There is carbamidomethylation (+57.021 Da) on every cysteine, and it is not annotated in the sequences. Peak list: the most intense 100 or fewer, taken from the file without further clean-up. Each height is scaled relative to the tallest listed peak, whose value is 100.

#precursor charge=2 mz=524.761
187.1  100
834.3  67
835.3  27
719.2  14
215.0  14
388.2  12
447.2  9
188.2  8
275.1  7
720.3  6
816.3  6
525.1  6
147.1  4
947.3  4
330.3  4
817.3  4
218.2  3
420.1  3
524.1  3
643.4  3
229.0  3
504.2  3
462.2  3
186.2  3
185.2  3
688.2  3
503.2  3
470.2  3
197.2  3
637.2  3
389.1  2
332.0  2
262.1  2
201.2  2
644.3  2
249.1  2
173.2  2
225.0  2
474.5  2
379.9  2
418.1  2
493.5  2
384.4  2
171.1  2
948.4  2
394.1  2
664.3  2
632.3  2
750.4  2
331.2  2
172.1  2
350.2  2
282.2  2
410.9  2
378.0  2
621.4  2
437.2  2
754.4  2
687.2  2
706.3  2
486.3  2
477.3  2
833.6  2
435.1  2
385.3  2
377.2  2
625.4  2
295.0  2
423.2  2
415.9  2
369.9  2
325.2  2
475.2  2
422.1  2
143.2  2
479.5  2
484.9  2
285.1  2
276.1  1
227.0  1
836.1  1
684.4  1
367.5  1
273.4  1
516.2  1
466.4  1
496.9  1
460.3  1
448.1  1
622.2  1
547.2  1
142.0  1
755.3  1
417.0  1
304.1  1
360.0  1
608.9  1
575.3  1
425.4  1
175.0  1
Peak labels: 147.1 y1, 218.2 y2, 275.1 y3, 388.2 y4, 503.2 y5, 719.2 y7, 834.3 y8, 215.0 b2, 816.3 y8-H2O, 197.2 b2-H2O, 187.1 a2, 720.3 y7+i, 835.3 y8+i
Best hit: TIDSEDIGAK
Probability: 0.99
Modified residues: none; Backbone bonds with an ion: 7 of 9; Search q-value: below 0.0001; Source protein: RelA/SpoT domain protein (HMPREF0389_01594, D6GU04); Neutral mass: 1047.507 Da; Stretches of unproven order: T1-I2, S4-E5

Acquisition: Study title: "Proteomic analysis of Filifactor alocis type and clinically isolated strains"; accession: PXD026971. The sample originates from Filifactor alocis. Digested with trypsin. Precursors were fragmented using HCD; instrument: Orbitrap Fusion. Fragment m/z values are accurate only to about 0.5.